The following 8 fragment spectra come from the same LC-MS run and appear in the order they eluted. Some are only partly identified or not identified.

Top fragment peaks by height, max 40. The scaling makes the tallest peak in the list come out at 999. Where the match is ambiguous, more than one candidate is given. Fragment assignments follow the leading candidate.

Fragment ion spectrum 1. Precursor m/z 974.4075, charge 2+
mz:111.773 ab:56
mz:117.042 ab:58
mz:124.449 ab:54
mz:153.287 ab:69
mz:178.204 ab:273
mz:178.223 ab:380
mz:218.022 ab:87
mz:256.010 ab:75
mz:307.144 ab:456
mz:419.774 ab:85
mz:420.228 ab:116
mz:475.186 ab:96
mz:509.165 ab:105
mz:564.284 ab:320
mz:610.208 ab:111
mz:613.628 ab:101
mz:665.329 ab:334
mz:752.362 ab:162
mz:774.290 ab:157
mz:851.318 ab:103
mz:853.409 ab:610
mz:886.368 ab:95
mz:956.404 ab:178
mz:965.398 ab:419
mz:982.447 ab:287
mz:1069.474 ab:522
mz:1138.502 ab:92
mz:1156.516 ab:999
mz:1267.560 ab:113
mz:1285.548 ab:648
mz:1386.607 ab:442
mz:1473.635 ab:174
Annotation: 307.144 is y2 +C(cam)K, 420.228 is y3 +L, 564.284 is y5 +GS, 665.329 is y6 +T, 752.362 is y7 +S, 853.409 is y8 +T, 982.447 is y9 +E, 1156.516 is y11 +SS, 1285.548 is y12 +E, 1386.607 is y13 +T, 1473.635 is y14 +S, 1138.502 is y11-H2O, 1267.560 is y12-H2O, 886.368 is y17-H2O++, 774.290 is b8-H2O, 965.398 is precursor-H2O++
Candidate: GTDSNSTESSETSTGSLC(cam)K (confidence 0.99)
Formula: C73H122N22O38S
Error: -0.3 ppm
Bonds covered: 11 of 18
Specificity: one end was not made by the enzyme

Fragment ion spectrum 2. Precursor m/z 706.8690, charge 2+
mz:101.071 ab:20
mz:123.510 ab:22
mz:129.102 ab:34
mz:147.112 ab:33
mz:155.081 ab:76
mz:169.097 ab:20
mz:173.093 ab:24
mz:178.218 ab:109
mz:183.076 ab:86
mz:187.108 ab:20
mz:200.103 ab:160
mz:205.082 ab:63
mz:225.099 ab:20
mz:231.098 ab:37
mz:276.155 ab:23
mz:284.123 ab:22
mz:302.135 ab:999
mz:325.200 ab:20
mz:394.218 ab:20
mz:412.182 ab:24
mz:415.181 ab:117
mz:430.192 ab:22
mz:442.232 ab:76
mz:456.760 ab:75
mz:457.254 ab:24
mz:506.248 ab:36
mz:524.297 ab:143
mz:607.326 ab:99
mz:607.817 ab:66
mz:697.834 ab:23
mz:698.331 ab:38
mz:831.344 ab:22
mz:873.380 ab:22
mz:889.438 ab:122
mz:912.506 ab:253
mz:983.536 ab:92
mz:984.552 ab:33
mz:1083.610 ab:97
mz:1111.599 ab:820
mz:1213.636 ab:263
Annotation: 205.082 is y2 +GE, 302.135 is y3 +P, 430.192 is y4 +Q, 889.438 is y9, 1213.636 is y12 +PAR, 607.326 is y12++, 200.103 is b2 +AQ, 524.297 is b5 +PAR, 912.506 is b9, 456.760 is b9++, 983.536 is b10 +A, 1111.599 is b11 +Q, 284.123 is y3-H2O, 412.182 is y4-H2O, 183.076 is b2-NH3, 1083.610 is a11, 155.081 is internal-PG, 169.097 is internal-PA, 325.200 is internal-PAR, 101.071 is Q immonium, 457.254 is b9++ M+1, 984.552 is b10 M+1
Candidate: AQPARPPPPAQPGE (confidence 0.90)
Formula: C62H97N19O19
Error: +1.9 ppm
Bonds covered: 6 of 13
Specificity: one end was not made by the enzyme

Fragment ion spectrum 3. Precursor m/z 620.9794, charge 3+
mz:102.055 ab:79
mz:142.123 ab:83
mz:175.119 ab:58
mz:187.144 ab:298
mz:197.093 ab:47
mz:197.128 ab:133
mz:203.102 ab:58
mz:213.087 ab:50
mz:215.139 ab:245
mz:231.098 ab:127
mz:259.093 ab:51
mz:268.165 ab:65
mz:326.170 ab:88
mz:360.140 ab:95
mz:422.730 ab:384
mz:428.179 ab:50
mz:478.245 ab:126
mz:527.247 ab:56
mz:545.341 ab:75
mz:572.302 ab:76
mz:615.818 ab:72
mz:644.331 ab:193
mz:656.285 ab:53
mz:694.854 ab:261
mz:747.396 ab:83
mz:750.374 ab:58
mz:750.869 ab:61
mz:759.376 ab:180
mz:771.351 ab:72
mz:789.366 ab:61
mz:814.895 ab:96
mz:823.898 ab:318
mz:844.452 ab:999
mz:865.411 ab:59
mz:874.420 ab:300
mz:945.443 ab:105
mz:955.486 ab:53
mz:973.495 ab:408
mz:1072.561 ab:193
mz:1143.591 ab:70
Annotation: 175.119 is y1 +R, 545.341 is y4 +EIK, 747.396 is y6 +SD, 844.452 is y7 +P, 422.730 is y7++, 973.495 is y8 +E, 1072.561 is y9 +V, 1143.591 is y10 +A, 572.302 is y10++, 615.818 is y11++ +S, 644.331 is y12++ +G, 694.854 is y13++ +T, 759.376 is y14++ +E, 823.898 is y15++ +E, 874.420 is y16++ +T, 215.139 is b2 +IT, 789.366 is b8, 955.486 is y8-H2O, 478.245 is y8-H2O++, 750.374 is y14-H2O++, 750.869 is y14-NH3++, 814.895 is y15-H2O++, 865.411 is y16-H2O++, 197.128 is b2-H2O, 326.170 is b3-H2O, 771.351 is b8-H2O, 187.144 is a2, 203.102 is internal-TE-CO, 213.087 is internal-TE-H2O, 231.098 is internal-TE, 259.093 is internal-EE, 360.140 is internal-TEE, 102.055 is E immonium
Candidate: ITEETGSAVEPSDEIKR (confidence 0.99)
Formula: C77H129N21O32
Error: +2.7 ppm
Bonds covered: 13 of 16
Specificity: one end was not made by the enzyme

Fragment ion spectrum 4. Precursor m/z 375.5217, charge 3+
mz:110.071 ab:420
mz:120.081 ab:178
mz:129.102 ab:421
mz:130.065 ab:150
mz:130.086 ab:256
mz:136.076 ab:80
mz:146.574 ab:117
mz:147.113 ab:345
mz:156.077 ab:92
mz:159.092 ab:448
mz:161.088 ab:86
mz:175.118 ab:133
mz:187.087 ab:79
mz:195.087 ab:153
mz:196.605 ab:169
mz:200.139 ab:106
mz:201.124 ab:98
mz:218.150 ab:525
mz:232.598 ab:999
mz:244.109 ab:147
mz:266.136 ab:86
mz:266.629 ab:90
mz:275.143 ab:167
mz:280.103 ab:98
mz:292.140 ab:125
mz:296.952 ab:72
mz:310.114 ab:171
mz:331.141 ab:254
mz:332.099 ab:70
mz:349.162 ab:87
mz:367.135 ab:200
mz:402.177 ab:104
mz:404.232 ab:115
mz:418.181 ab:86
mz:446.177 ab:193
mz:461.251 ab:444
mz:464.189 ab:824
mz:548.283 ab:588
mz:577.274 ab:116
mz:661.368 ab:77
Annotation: 147.113 is y1 +K, 218.150 is y2 +A, 404.232 is y3 +W, 461.251 is y4 +G, 548.283 is y5 +S, 661.368 is y6 +L, 292.140 is b3 +PGH, 146.574 is b3++, 349.162 is b4 +G, 464.189 is b5 +D, 232.598 is b5++, 577.274 is b6 +L, 129.102 is y1-H2O, 130.086 is y1-NH3, 200.139 is y2-H2O, 201.124 is y2-NH3, 446.177 is b5-H2O, 195.087 is internal-GH, 244.109 is internal-GW, 310.114 is internal-HGD, 331.141 is internal-SGW, 367.135 is internal-GHGD, 402.177 is internal-SGWA, 110.071 is H immonium, 159.092 is W immonium
Candidate: PGHGDLSGWAK (confidence 0.99)
Formula: C50H73N15O15
Error: +2.0 ppm
Bonds covered: 8 of 10
Specificity: one end was not made by the enzyme

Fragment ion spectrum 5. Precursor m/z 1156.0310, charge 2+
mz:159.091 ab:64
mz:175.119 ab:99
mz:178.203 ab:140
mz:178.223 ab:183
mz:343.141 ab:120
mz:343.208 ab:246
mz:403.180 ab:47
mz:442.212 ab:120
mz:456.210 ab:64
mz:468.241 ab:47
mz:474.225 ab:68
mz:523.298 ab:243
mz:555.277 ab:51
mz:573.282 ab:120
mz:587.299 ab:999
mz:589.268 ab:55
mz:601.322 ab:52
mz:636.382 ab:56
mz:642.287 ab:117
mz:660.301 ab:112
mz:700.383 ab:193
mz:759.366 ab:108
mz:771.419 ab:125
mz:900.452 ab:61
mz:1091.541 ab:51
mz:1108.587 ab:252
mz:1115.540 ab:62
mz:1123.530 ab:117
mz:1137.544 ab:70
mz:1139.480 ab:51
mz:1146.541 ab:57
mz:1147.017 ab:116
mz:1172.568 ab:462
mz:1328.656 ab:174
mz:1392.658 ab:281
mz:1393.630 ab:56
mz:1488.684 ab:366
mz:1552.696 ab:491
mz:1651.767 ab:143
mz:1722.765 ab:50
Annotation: 343.208 is y3 +RPA, 587.299 is y5 +PM(ox), 700.383 is y6 +L, 771.419 is y7 +A, 900.452 is y8 +E, 1115.540 is y10 +SQ, 1172.568 is y11 +G, 1392.658 is y13 +GY, 1552.696 is y14 +C(cam), 1651.767 is y15 +V, 1722.765 is y16 +A, 589.268 is b5, 660.301 is b6 +A, 759.366 is b7 +V, 1139.480 is b10 +C(cam)GY, 523.298 is y5-CH4SO, 636.382 is y6-CH4SO, 1108.587 is y11-CH4SO, 1328.656 is y13-CH4SO, 1488.684 is y14-CH4SO, 343.141 is b3-H2O, 442.212 is b4-H2O, 642.287 is b6-H2O, 1147.017 is precursor-H2O++, 403.180 is internal-SSVE, 159.091 is W immonium
Candidate: WSSVEAVC(cam)GYGSQEALPM(ox)RPA (confidence 0.99)
Formula: C99H151N27O33S2
Error: +2.8 ppm
Bonds covered: 11 of 20
Specificity: one end was not made by the enzyme

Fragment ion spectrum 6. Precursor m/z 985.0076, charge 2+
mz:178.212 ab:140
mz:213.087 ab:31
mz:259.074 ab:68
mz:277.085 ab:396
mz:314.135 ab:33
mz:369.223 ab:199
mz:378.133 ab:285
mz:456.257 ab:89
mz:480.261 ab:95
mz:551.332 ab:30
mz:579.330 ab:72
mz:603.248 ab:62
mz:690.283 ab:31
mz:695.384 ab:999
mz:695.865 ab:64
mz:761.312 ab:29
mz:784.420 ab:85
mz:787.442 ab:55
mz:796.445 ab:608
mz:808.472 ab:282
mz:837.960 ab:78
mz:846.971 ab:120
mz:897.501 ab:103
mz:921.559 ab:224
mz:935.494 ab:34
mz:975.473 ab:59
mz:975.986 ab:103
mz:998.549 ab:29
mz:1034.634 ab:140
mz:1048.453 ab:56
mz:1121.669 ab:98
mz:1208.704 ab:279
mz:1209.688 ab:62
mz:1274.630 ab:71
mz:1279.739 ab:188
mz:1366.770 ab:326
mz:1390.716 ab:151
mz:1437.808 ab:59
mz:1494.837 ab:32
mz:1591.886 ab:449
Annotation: 369.223 is y3 +RPP, 456.257 is y4 +S, 695.384 is y7 +PAA, 808.472 is y8 +L, 921.559 is y9 +L, 1034.634 is y10 +L, 1121.669 is y11 +S, 1208.704 is y12 +S, 1279.739 is y13 +A, 1366.770 is y14 +S, 1437.808 is y15 +A, 1494.837 is y16 +G, 1591.886 is y17 +P, 796.445 is y17++, 846.971 is y18++ +T, 277.085 is b2 +M(ox)E, 378.133 is b3 +T, 603.248 is b6 +PGA, 690.283 is b7 +S, 761.312 is b8 +A, 1048.453 is b11 +SSL, 1274.630 is b13 +LL, 787.442 is y17-H2O++, 837.960 is y18-H2O++, 213.087 is b2-CH4SO, 259.074 is b2-H2O, 314.135 is b3-CH4SO, 1209.688 is y12 M+1
Candidate: M(ox)ETPGASASSLLLPAASRPP (confidence 0.99)
Formula: C84H141N23O29S
Error: +1.0 ppm
Bonds covered: 14 of 19
Specificity: one end was not made by the enzyme

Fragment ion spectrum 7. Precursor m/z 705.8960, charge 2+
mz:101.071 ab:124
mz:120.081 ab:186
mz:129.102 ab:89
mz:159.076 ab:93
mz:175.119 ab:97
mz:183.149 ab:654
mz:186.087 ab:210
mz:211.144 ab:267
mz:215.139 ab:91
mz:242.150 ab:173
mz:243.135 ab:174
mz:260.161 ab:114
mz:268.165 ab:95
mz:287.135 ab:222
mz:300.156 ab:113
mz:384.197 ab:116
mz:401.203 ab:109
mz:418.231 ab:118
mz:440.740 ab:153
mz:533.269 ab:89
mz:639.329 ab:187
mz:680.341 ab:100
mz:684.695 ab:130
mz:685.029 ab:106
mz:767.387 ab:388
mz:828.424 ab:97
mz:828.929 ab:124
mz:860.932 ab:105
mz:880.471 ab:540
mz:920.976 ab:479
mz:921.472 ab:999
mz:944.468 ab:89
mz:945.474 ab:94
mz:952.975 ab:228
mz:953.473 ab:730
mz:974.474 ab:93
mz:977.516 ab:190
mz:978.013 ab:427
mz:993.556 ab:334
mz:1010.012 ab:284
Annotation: 260.161 is y2 +QL, 418.231 is y4 +TG, 639.329 is b6, 767.387 is b7 +Q, 384.197 is b7++, 880.471 is b8 +I, 440.740 is b8++, 993.556 is b9 +I, 242.150 is y2-H2O, 243.135 is y2-NH3, 300.156 is y3-NH3, 401.203 is y4-NH3, 287.135 is internal-TGQ, 101.071 is Q immonium
Candidate: AHLSMVQIITGQL (confidence 0.90)
Formula: C62H107N17O18S
Error: +5.2 ppm
Bonds covered: 5 of 12
Specificity: one end was not made by the enzyme

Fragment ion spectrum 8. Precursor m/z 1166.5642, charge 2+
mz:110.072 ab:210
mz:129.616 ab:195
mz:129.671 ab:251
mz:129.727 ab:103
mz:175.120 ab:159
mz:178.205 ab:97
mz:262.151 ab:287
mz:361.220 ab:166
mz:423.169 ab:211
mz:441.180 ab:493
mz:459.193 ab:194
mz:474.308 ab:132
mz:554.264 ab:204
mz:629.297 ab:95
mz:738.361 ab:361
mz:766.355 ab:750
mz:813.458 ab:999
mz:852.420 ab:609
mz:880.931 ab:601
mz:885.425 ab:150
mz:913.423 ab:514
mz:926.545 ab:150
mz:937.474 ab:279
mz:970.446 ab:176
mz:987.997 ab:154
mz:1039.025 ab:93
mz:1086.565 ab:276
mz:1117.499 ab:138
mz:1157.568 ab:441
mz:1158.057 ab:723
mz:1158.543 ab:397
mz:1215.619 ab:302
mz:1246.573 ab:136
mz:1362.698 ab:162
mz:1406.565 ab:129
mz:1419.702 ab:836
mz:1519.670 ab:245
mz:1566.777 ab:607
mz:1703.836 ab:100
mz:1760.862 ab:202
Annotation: 175.120 is y1 +R, 262.151 is y2 +S, 361.220 is y3 +V, 474.308 is y4 +L, 813.458 is y7 +PNQ, 926.545 is y8 +L, 1086.565 is y9 +C(cam), 1215.619 is y10 +E, 1362.698 is y11 +F, 1419.702 is y12 +G, 1566.777 is y13 +F, 1703.836 is y14 +H, 852.420 is y14++, 1760.862 is y15 +G, 880.931 is y15++, 937.474 is y16++ +I, 987.997 is y17++ +T, 459.193 is b4, 629.297 is b6 +IG, 766.355 is b7 +H, 913.423 is b8 +F, 970.446 is b9 +G, 1519.670 is b13, 441.180 is b4-H2O, 554.264 is b5-H2O, 738.361 is a7, 885.425 is a8, 1157.568 is precursor-H2O++, 1158.057 is precursor-NH3++, 110.072 is H immonium, 1158.543 is precursor-NH3++ M+1
Candidate: C(pyrocam)LTTIGHFGFEC(cam)LPNQLVSR (confidence 0.70)

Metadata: Sample details: run type: standard; material: synthetic tryptic peptide pool. For these measurements the instrument was Orbitrap Fusion ETD and fragmentation was done by HCD. The sample consists of synthetic peptides.